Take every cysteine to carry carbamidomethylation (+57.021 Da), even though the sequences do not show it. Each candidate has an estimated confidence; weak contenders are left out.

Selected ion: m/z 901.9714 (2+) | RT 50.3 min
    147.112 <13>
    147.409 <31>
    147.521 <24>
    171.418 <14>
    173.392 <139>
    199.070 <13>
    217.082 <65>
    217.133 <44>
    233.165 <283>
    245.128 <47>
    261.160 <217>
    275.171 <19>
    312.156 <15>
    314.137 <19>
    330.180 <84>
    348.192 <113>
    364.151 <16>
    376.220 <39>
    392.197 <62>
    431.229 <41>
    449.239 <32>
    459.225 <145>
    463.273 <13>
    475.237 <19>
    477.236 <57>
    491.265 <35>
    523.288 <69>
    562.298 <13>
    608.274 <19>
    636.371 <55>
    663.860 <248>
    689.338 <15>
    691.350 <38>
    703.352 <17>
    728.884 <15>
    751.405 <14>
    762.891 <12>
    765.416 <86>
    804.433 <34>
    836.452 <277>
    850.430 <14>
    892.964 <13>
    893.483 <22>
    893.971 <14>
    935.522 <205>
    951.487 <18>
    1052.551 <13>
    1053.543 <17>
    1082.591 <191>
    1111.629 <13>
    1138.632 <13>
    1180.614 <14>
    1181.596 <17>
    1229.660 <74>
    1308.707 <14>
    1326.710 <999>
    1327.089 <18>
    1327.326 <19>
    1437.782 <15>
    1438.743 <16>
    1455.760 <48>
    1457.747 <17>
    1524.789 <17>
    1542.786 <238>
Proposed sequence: FLSQ[Deamidated]PFFVAEIFTGAK
Est. probability: 99%
Not ruled out: none close
Monoisotopic mass: 1801.9291 Da; Intensity explained: 85%; Source protein: ATP synthase subunit beta (atpD1, A0A0D8FYN2); Position in protein: 420-435; Measured neutral mass: 1801.928 Da
Annotation:
    147.112 <13> <y1>
    147.409 <31> <none>
    147.521 <24> <none>
    171.418 <14> <none>
    173.392 <139> <none>
    199.070 <13> <internal SQ[Deamidated]-H2O>
    217.082 <65> <internal SQ[Deamidated]>
    217.133 <44> <internal PF-CO>
    233.165 <283> <a2>
    245.128 <47> <internal PF>
    261.160 <217> <b2>
    275.171 <19> <y3>
    312.156 <15> <none>
    314.137 <19> <internal SQ[Deamidated]P>
    330.180 <84> <b3-H2O>
    348.192 <113> <b3>
    364.151 <16> <none>
    376.220 <39> <y4>
    392.197 <62> <internal PFF>
    431.229 <41> <none>
    449.239 <32> <a4>
    459.225 <145> <b4-H2O>
    463.273 <13> <none>
    475.237 <19> <none>
    477.236 <57> <b4>
    491.265 <35> <internal PFFV>
    523.288 <69> <y5>
    562.298 <13> <none>
    608.274 <19> <none>
    636.371 <55> <y6>
    663.860 <248> <y12^2+>
    689.338 <15> <none>
    691.350 <38> <internal PFFVAE>
    703.352 <17> <b6-H2O>
    728.884 <15> <none>
    751.405 <14> <none>
    762.891 <12> <y14-H2O^2+>
    765.416 <86> <y7>
    804.433 <34> <none>
    836.452 <277> <y8>
    850.430 <14> <none>
    892.964 <13> <parent-H2O^2+>
    893.483 <22> <none>
    893.971 <14> <none>
    935.522 <205> <y9>
    951.487 <18> <none>
    1052.551 <13> <none>
    1053.543 <17> <none>
    1082.591 <191> <y10>
    1111.629 <13> <none>
    1138.632 <13> <none>
    1180.614 <14> <none>
    1181.596 <17> <none>
    1229.660 <74> <y11>
    1308.707 <14> <y12-H2O>
    1326.710 <999> <y12>
    1327.089 <18> <none>
    1327.326 <19> <none>
    1437.782 <15> <none>
    1438.743 <16> <none>
    1455.760 <48> <y13>
    1457.747 <17> <none>
    1524.789 <17> <y14-H2O>
    1542.786 <238> <y14>

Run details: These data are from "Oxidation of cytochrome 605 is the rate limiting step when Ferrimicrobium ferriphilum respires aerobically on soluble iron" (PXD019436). Organism: Ferrimicrobium acidiphilum DSM 19497. Conditions of this sample: run type: fraction series; strain: DSM 19497; material: cells; fraction: basic reverse phase fraction 06. For digestion, trypsin was used. Instrument and fragmentation method: Orbitrap Fusion, HCD.